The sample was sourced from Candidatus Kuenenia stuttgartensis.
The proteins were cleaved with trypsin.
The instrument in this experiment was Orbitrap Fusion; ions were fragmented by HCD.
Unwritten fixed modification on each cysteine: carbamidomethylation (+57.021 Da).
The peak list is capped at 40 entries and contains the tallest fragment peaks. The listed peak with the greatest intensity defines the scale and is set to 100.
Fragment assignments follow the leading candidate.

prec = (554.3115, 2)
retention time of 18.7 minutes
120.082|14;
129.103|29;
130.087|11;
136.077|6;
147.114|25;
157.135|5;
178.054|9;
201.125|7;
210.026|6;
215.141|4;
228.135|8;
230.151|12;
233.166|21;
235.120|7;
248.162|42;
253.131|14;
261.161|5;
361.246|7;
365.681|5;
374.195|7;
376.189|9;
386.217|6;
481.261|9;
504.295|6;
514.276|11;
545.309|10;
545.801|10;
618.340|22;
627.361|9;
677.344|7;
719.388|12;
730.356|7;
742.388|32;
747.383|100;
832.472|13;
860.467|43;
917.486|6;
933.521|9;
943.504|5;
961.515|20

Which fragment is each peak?
120.082 → imm F
129.103 → y1-H2O
130.087 → y1-NH3
147.114 → y1
201.125 → internal VT
215.141 → internal IT
230.151 → y2-H2O
248.162 → y2
361.246 → y3
365.681 → b6-NH3++
374.195 → b6++
481.261 → b8++
504.295 → b4
545.309 → prec-H2O++
545.801 → prec-NH3++
618.340 → b5
719.388 → a6
730.356 → b6-NH3
747.383 → b6
832.472 → a7
860.467 → b7
933.521 → a8
943.504 → b8-H2O
961.515 → b8

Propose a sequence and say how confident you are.
1. RVTFNEITK (0.99)

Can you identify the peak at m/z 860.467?
The ion at m/z 860.467 is b7, corresponding to the first 7 residues (RVTFNEI), charge 1+.